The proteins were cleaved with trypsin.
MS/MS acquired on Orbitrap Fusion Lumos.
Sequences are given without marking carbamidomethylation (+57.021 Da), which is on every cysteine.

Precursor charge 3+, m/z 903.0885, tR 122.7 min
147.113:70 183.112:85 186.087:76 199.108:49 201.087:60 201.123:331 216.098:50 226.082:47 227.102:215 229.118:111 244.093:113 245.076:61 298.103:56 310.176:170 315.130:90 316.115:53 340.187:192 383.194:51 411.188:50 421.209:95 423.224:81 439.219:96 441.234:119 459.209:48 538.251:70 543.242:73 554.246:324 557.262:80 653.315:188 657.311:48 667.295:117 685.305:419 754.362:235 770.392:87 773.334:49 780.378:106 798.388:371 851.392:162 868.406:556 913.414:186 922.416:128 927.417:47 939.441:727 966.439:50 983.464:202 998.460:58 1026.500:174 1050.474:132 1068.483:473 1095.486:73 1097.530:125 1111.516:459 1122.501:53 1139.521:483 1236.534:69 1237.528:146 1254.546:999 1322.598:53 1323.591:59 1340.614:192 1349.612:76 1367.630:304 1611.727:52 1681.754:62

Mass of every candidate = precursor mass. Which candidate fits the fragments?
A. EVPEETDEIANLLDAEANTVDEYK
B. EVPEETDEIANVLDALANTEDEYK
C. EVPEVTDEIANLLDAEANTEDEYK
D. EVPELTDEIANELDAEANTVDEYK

Option D. Per candidate, the matched b and y ions number 15 for A, 6 for B, 5 for C and 18 for D.

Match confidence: confident
Assigned peaks: y11 at 1254.546; y8 at 939.441; y7 at 868.406; y10 at 1139.521; y9 at 1068.483; internal-PELTDE at 685.305; a2 at 201.123; y4 at 554.246; y12 at 1367.630; y6 at 754.362; internal-PE at 227.102; internal-PEL at 340.187; b12 at 1340.614; y5 at 653.315; b8 at 913.414; b9 at 1026.500; y2 at 310.176; y11-NH3 at 1237.528; y9-H2O at 1050.474; y8-NH3 at 922.416; b10 at 1097.530; internal-PELT at 441.234; internal-NE at 244.093; b2 at 229.118; y3 at 439.219; y3-H2O at 421.209; internal-ANE at 315.130; internal-AN at 186.087; y12-H2O at 1349.612; y1 at 147.113; y11-H2O at 1236.534; y15 at 1681.754; internal-DE at 245.076; internal-AE at 201.087; b12-NH3 at 1323.591; internal-DAE-H2O at 298.103; internal-DAE at 316.115; b12-H2O at 1322.598; y10-NH3 at 1122.501; internal-NT at 216.098; internal-PE-CO at 199.108; internal-ELTD at 459.209; internal-NE-H2O at 226.082